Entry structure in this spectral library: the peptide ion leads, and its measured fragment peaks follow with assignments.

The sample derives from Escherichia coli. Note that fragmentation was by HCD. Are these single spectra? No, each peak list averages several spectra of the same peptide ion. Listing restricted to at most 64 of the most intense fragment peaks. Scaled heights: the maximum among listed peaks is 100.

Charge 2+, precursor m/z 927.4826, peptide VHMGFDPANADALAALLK
* 110.0718 ; intensité 17 (imm(H))
* 120.0812 ; intensité 15 (imm(F))
* 129.1026 ; intensité 12 (y1-H2O)
* 130.0655 ; intensité 4
* 130.0867 ; intensité 8 (y1-NH3)
* 136.0760 ; intensité 6
* 147.1132 ; intensité 14 (y1)
* 159.0920 ; intensité 4
* 164.1184 ; intensité 4
* 166.0615 ; intensité 35
* 170.0602 ; intensité 4
* 175.1194 ; intensité 9
* 203.1217 ; intensité 5
* 209.1402 ; intensité 17 (a2)
* 220.1086 ; intensité 26
* 231.1169 ; intensité 5
* 233.0959 ; intensité 4
* 237.1351 ; intensité 100 (b2)
* 260.1974 ; intensité 16 (y2)
* 261.0908 ; intensité 4
* 269.1073 ; intensité 8 (int(HM))
* 283.1410 ; intensité 5 (int(PAN))
* 354.1235 ; intensité 7
* 354.1771 ; intensité 4 (int(PANA))
* 368.1758 ; intensité 36 (b3)
* 373.2817 ; intensité 6 (y3)
* 425.1963 ; intensité 7 (b4)
* 444.3193 ; intensité 9 (y4)
* 451.1643 ; intensité 6 (int(MGFD))
* 515.3559 ; intensité 8 (y5)
* 540.2420 ; intensité 4 (int(PANADA))
* 544.2708 ; intensité 4 (a5)
* 572.2665 ; intensité 7 (b5)
* 578.2502 ; intensité 5 (b11++)
* 588.2241 ; intensité 9
* 605.2556 ; intensité 4 (b12-NH3++)
* 613.7679 ; intensité 12 (b12++)
* 628.4402 ; intensité 4 (y6)
* 653.3268 ; intensité 5
* 670.3088 ; intensité 5 (b13++)
* 670.8120 ; intensité 6 (b13++ M+1)
* 687.2928 ; intensité 26 (b6)
* 699.4780 ; intensité 8 (y7)
* 705.8274 ; intensité 7 (b14++)
* 795.4006 ; intensité 6
* 814.5037 ; intensité 4 (y8)
* 877.9498 ; intensité 6 (y17++)
* 878.4539 ; intensité 8 (y17++ M+1)
* 908.4871 ; intensité 6
* 929.4874 ; intensité 15
* 948.5182 ; intensité 20
* 999.5853 ; intensité 4 (y10)
* 1063.5470 ; intensité 6
* 1155.4934 ; intensité 4 (b11)
* 1167.6768 ; intensité 35 (y12)
* 1192.5840 ; intensité 4
* 1226.5254 ; intensité 8 (b12)
* 1282.7058 ; intensité 6 (y13)
* 1321.6309 ; intensité 5
* 1339.6112 ; intensité 4 (b13)
* 1481.6863 ; intensité 6 (b15)
* 1486.7936 ; intensité 11 (y15)
* 1487.7960 ; intensité 12 (y15 M+1)
* 1617.8353 ; intensité 13 (y16)
Confidence: 99%

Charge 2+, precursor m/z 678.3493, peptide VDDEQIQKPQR
* 101.0714 ; intensité 7 (imm(Q))
* 112.0874 ; intensité 5 (imm(R-NH3))
* 120.0810 ; intensité 8
* 129.1027 ; intensité 11
* 136.0760 ; intensité 14
* 147.1130 ; intensité 5
* 158.0927 ; intensité 5 (y1-NH3)
* 169.0974 ; intensité 5
* 169.5728 ; intensité 7
* 169.5903 ; intensité 4
* 175.1193 ; intensité 42 (y1)
* 187.1080 ; intensité 6 (a2)
* 207.1129 ; intensité 6
* 215.1030 ; intensité 9 (b2)
* 235.1079 ; intensité 5
* 240.1343 ; intensité 6
* 245.0772 ; intensité 8 (int(DE))
* 255.1456 ; intensité 40
* 258.1087 ; intensité 7 (int(EQ))
* 272.1720 ; intensité 18
* 329.1930 ; intensité 6
* 330.1301 ; intensité 15 (b3)
* 342.1781 ; intensité 9
* 350.1352 ; intensité 14
* 359.2044 ; intensité 100
* 360.1038 ; intensité 5 (int(DDE))
* 361.1992 ; intensité 14
* 373.1355 ; intensité 8 (int(DEQ))
* 383.2096 ; intensité 7 (y3-NH3)
* 400.2313 ; intensité 56 (y3)
* 435.7383 ; intensité 6
* 440.7534 ; intensité 5 (y7-NH3++)
* 449.2655 ; intensité 6 (y7++)
* 459.1719 ; intensité 9 (b4)
* 467.7383 ; intensité 9
* 471.2598 ; intensité 5
* 476.2010 ; intensité 4
* 488.1617 ; intensité 8 (int(DDEQ))
* 503.2561 ; intensité 8
* 504.7810 ; intensité 6 (y8-H2O++)
* 513.7893 ; intensité 11 (y8++)
* 528.3272 ; intensité 23 (y4)
* 571.3046 ; intensité 24 (y9++)
* 587.2264 ; intensité 10 (b5)
* 604.3219 ; intensité 6
* 605.3256 ; intensité 8
* 614.3299 ; intensité 27
* 615.3176 ; intensité 15
* 619.3496 ; intensité 5
* 628.8180 ; intensité 17 (y10++)
* 643.2871 ; intensité 12
* 645.8276 ; intensité 6
* 648.3109 ; intensité 5
* 656.3850 ; intensité 35 (y5)
* 660.3160 ; intensité 13
* 661.2960 ; intensité 17
* 669.3373 ; intensité 5 (prec-H2O++)
* 669.8379 ; intensité 9 (prec-NH3++)
* 769.4707 ; intensité 22 (y6)
* 847.3969 ; intensité 5
* 870.4722 ; intensité 10
* 897.5296 ; intensité 12 (y7)
* 934.4625 ; intensité 6
* 1141.5946 ; intensité 6 (y9)
Confidence: 99%